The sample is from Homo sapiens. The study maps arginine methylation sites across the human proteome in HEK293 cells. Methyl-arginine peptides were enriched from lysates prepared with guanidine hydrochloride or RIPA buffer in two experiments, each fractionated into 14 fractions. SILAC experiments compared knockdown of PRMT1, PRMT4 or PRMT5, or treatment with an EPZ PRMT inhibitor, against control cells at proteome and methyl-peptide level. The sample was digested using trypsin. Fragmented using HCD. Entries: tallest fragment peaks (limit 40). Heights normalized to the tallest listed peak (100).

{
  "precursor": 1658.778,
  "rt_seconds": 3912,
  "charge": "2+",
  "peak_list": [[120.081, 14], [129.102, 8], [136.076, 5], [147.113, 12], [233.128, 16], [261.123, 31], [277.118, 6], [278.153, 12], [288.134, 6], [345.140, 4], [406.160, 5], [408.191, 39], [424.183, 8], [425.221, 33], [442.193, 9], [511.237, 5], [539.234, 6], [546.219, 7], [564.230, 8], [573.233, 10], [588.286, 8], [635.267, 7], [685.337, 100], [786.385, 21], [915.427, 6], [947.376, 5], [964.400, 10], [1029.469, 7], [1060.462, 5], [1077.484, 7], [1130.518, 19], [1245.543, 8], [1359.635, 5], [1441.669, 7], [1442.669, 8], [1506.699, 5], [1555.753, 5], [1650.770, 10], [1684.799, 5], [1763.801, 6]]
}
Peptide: ASFEEASNQLINHIEQFLDTNETPYFMK
Confidence: confident, 99%
Alternatives: none
Modified residues: none; Matched intensity: 85%; Neutral mass: 3315.541 Da
Fragment assignments:
- y1, 147.113
- y2, 278.153
- y3, 425.221
- y4, 588.286
- y5, 685.337
- y6, 786.385
- y7, 915.427
- y8, 1029.469
- y9, 1130.518
- y10, 1245.543
- b5, 564.230
- b6, 635.267
- b9, 964.400
- b10, 1077.484
- b13, 1441.669
- y1-18, 129.102
- y2-17, 261.123
- y3-17, 408.191
- b3-18, 288.134
- b5-18, 546.219
- b9-17, 947.376
- b10-17, 1060.462
- FE internal, 277.118
- TNE internal, 345.140
- FEE internal, 406.160
- NETP internal, 442.193
- PYFM internal, 539.234
- F immonium, 120.081
- Y immonium, 136.076
- b13 M+1, 1442.669